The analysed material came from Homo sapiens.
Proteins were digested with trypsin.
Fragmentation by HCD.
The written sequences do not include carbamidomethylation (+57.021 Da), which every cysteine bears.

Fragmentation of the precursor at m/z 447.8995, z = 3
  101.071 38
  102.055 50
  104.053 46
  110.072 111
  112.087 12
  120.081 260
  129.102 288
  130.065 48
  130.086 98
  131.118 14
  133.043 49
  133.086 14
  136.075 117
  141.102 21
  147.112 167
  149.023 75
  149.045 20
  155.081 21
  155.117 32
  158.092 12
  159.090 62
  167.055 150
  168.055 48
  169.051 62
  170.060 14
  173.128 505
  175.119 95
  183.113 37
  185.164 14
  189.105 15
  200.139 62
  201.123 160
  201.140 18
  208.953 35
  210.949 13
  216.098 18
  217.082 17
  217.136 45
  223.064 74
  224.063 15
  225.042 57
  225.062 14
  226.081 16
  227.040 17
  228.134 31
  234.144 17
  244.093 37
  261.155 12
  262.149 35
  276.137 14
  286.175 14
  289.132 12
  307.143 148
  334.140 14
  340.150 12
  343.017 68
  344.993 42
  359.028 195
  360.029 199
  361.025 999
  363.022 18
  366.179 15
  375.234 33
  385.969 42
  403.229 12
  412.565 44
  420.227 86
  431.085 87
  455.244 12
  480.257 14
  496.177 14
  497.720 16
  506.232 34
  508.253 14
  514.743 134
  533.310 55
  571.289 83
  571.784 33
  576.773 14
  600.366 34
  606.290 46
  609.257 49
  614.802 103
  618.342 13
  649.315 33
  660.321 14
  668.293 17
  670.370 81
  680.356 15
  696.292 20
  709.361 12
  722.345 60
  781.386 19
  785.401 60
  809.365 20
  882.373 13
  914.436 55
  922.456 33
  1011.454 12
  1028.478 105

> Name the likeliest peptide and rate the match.
  ISLNEDHLLCK - 0.99

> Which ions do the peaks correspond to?
102.055 = Imm-E | 110.072 = Imm-H | 129.102 = y1-H2O | 130.086 = y1-NH3 | 133.043 = Imm-C(cam) | 147.112 = y1 | 173.128 = a2 | 183.113 = b2-H2O | 201.123 = b2 | 289.132 = y2-H2O | 307.143 = y2 | 366.179 = int. DHL | 420.227 = y3 | 496.177 = int. NEDH | 506.232 = y8-NH3²⁺ | 514.743 = y8²⁺ | 533.310 = y4 | 571.289 = y9²⁺ | 606.290 = y10-NH3²⁺ | 614.802 = y10²⁺ | 670.370 = y5 | 785.401 = y6 | 914.436 = y7 | 922.456 = b8 | 1011.454 = y8-NH3 | 1028.478 = y8

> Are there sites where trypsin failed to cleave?
The peptide contains none.

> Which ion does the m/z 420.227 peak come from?
At m/z 420.227: y3, corresponding to the last 3 residues (LCK), charge 1+.

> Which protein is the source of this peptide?
Dynein axonemal intermediate chain 3 (DNAI3, Q8IWG1), residues 583 to 593.

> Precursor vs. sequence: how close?
The m/z calculates to 447.8992, so the error is +0.6 ppm.